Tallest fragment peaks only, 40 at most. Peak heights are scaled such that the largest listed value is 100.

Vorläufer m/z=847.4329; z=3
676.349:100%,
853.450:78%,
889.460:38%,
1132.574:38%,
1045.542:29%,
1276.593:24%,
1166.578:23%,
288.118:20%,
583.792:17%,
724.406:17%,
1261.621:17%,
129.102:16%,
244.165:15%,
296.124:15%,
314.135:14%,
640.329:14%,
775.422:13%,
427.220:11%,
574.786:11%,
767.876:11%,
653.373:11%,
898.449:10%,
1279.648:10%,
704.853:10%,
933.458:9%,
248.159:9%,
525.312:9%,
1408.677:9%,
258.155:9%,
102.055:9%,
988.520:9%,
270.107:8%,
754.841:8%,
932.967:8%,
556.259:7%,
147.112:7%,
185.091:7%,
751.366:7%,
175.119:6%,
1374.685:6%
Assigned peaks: 147.112 [y1], 248.159 [y2], 676.349 [y6], 775.422 [y7], 889.460 [y8], 988.520 [y9], 1045.542 [y10], 1132.574 [y11], 1261.621 [y12], 1374.685 [y13], 258.155 [b2], 525.312 [b5], 653.373 [b7], 724.406 [b8], 853.450 [b9], 1166.578 [b12], 583.792 [b12^2+], 1279.648 [b13], 640.329 [b13^2+], 704.853 [b14^2+], 932.967 [b19^2+], 129.102 [y1-H2O], 574.786 [b12-H2O^2+], 767.876 [b16-H2O^2+], 185.091 [int(PS)], 296.124 [int(EPS-H2O)], 314.135 [int(EPS)], 427.220 [int(PSEL)], 556.259 [int(PSELE)], 102.055 [imm. E]
Hits:
#1 TRPAVGAAEPSELESGVNVPTTETK, very high
PTMs: none
Matched intensity: 83%
Bonds covered: 15 of 24
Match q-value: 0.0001
Neutral mass: 2539.277 Da
Residues whose order the peaks leave open: T1-R2, P3-V5, G6-A7, P10-E12, P20-E23

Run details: Taxonomy: Marchantia polymorpha. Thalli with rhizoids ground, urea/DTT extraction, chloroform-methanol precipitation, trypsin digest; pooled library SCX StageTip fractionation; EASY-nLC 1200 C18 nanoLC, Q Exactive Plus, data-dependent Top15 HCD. Experimental condition: run type: fraction series; material: thallus with rhizoids; pooled conditions: Tak-1, Tak-2, Mpfer-1, Mpmri-1; extract: strong cation exchange fractionation; fraction: SCX fraction 7. Proteins were cut into peptides with trypsin. The mass spectrometer used was Q Exactive Plus, with HCD as the fragmentation method.